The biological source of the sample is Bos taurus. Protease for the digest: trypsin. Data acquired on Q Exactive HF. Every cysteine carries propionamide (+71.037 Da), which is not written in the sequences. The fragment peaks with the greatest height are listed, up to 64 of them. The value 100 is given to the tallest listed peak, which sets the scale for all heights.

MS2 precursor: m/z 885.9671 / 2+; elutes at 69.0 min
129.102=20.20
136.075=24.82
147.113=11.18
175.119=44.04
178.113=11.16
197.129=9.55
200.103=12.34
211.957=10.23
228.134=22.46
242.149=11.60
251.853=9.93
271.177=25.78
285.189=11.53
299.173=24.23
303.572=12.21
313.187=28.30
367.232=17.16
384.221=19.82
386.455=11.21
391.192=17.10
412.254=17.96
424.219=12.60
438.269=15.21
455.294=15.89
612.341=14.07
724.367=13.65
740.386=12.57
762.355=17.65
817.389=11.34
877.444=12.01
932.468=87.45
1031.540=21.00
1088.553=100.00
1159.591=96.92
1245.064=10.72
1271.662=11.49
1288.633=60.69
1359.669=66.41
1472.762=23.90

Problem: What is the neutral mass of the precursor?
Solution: In daltons, 1769.920, from (m/z − 1.00728) × 2.

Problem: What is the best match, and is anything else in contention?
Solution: VAGALAEAGVGLEEITDR
Probability correct: 99%

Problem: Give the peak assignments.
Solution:
mz,ion
175.119,y1
391.192,y3
762.355,y6
932.468,y8
1031.540,y9
1088.553,y10
1159.591,y11
1288.633,y12
1359.669,y13
1472.762,y14
228.134,b3
299.173,b4
412.254,b5
612.341,b7
740.386,b9
271.177,a4
877.444,precursor-NH3^2
200.103,int AGA
242.149,int GAL
313.187,int AGAL

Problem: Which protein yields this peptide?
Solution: Triokinase/FMN cyclase (TKFC, Q58DK4), residues 163 to 180.